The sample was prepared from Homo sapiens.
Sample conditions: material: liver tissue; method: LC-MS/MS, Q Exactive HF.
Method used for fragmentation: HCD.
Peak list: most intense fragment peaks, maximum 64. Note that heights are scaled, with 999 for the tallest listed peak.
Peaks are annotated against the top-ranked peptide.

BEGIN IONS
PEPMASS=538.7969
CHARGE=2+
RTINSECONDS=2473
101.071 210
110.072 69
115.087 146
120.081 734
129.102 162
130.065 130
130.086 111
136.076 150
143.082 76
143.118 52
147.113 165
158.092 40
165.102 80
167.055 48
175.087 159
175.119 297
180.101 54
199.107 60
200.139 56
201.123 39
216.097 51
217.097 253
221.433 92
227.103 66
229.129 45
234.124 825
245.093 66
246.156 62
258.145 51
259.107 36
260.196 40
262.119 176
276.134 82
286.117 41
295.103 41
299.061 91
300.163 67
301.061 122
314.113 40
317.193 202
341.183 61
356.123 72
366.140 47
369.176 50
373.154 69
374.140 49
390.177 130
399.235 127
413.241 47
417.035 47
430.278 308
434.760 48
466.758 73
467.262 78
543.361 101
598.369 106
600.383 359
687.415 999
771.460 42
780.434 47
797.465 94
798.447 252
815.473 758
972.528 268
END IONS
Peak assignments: {"y1 +R": 175.119, "y2 +A": 246.156, "y3 +A": 317.193, "y4 +I": 430.278, "y5 +I": 543.361, "y6 +G": 600.383, "y7 +S": 687.415, "y8 +Q": 815.473, "b2 +NF": 262.119, "b3 +Q": 390.177, "y1-NH3": 158.092, "y2-NH3": 229.129, "y3-NH3": 300.163, "y8-H2O": 797.465, "y8-NH3": 798.447, "y8-H2O++": 399.235, "b2-NH3": 245.093, "b3-NH3": 373.154, "a2": 234.124, "internal AA-CO": 115.087, "internal AA": 143.082, "internal QS": 216.097, "internal SGI": 258.145, "internal FQ": 276.134, "Imm-Q": 101.071, "Imm-F": 120.081}
Best hit: NFQSGIIAAR
ID confidence: very strong, 99%
Other contenders: none close
Calculated monoisotopic mass: 1075.5774 Da
Share of listed intensity explained: 66%
Organism: Homo sapiens
Neutral mass: 1075.579 Da